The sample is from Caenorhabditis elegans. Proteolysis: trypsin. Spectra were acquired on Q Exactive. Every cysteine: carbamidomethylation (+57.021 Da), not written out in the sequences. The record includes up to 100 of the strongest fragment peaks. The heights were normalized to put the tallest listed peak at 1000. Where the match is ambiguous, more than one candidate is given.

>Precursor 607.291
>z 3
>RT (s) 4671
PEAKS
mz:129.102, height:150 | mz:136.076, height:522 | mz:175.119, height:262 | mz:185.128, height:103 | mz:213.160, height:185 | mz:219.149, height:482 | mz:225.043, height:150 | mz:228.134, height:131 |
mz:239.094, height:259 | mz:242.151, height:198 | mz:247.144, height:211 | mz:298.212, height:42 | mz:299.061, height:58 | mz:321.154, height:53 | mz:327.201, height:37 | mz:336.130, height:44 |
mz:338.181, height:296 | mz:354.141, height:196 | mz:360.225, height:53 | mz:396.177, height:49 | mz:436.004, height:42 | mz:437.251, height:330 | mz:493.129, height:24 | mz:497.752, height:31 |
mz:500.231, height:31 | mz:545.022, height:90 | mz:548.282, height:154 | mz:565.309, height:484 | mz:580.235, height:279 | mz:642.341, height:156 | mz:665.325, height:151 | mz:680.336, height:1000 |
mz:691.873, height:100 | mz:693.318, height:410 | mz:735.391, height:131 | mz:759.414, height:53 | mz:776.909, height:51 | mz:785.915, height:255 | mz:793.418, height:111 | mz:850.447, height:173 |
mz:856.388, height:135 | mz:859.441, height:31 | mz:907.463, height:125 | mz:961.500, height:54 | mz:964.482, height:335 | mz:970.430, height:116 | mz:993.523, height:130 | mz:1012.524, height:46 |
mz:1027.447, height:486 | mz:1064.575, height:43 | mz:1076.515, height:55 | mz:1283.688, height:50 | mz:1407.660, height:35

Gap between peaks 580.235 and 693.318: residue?
The two peaks differ by 113.083; this matches leucine or isoleucine (L/I), residue mass 113.084.

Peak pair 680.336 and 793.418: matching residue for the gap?
The gap is 113.082, which matches leucine or isoleucine (L/I), residue mass 113.084.

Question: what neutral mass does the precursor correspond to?
The expression (m/z − 1.00728) × 3 evaluates to 1818.851 Da.

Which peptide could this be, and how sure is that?
SEHPEIYGGGLDQVYR [99%]

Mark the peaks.
- immonium Y, 136.076
- y1, 175.119
- int(QV), 228.134
- y2-NH3, 321.154
- b3-H2O, 336.130
- y2, 338.181
- b3, 354.141
- y3, 437.251
- y4-NH3, 548.282
- y4, 565.309
- b5, 580.235
- a6, 665.325
- y5, 680.336
- b6, 693.318
- y6, 793.418
- y7, 850.447
- b7, 856.388
- y8, 907.463
- y9, 964.482
- b9, 970.430
- b10, 1027.447

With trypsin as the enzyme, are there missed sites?
No site was missed.

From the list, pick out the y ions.
y1, y2, y3, y4, y5, y6, y7, y8 and y9.

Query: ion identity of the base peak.
The peak at m/z 680.336 is assigned to y5, which represents the last 5 residues (DQVYR), charge 1+.